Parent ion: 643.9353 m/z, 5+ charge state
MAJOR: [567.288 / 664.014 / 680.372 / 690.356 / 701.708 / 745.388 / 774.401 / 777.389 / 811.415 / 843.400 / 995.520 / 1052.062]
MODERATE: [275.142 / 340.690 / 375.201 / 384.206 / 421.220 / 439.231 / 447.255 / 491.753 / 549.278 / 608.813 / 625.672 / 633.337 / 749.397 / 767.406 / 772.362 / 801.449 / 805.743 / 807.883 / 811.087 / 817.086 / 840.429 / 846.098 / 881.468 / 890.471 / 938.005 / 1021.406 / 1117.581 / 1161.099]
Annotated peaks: 801.449 y13(2+), 881.468 y14(2+), 938.005 y15(2+), 625.672 y15(3+), 995.520 y16(2+), 664.014 y16(3+), 1052.062 y17(2+), 701.708 y17(3+), 1117.581 y18(2+), 745.388 y18(3+), 1161.099 y19(2+), 774.401 y19(3+), 817.086 y20(3+), 846.098 y21(3+), 439.231 b4, 567.288 b5, 680.372 b6, 340.690 b6(2+), 767.406 b7, 384.206 b7(2+), 491.753 b9(2+), 807.883 b14(2+), 421.220 b4-18, 549.278 b5-18, 275.142 b5-18(2+), 749.397 b7-18, 375.201 b7-18(2+)
Best match: HSLTQISQSMLDLC(+57.02)DEKLKEKEDKLAR [0.90]
Chemical formula: C135H231N39O47S2; Calculated monoisotopic mass: 3214.6326 Da; Explained intensity: 69%; Precursor neutral mass: 3214.640 Da; Residues whose order the peaks leave open: H1-T4, D15-R27

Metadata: The biological material was derived from Homo sapiens. The peptides result from digestion with trypsin. MS2 fragmentation method: HCD.